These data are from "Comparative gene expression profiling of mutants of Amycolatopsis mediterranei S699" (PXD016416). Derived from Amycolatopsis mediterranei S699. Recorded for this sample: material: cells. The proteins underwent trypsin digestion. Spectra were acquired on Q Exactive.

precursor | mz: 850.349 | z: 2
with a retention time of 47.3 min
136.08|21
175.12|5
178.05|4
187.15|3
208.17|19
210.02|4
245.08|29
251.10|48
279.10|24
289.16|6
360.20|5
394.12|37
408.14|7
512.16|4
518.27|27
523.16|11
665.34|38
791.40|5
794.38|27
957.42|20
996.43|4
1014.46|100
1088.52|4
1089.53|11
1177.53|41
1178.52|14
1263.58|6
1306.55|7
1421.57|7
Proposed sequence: DYDEYGYEFGTAGGR
How sure: 99%
Elemental formula: C75H98N18O28 | Species: Amycolatopsis mediterranei | Neutral mass: 1698.683 Da
Peak assignments: 1014.46 = y10 | 251.10 = a2 | 1177.53 = y11 | 665.34 = y7 | 394.12 = b3 | 245.08 = int. DE | 794.38 = y8 | 518.27 = y6 | 279.10 = b2 | 136.08 = imm(Y) | 957.42 = y9 | 523.16 = b4 | 1306.55 = y12 | 1421.57 = y13 | 408.14 = int. YDE | 289.16 = y3 | 175.12 = y1 | 360.20 = y4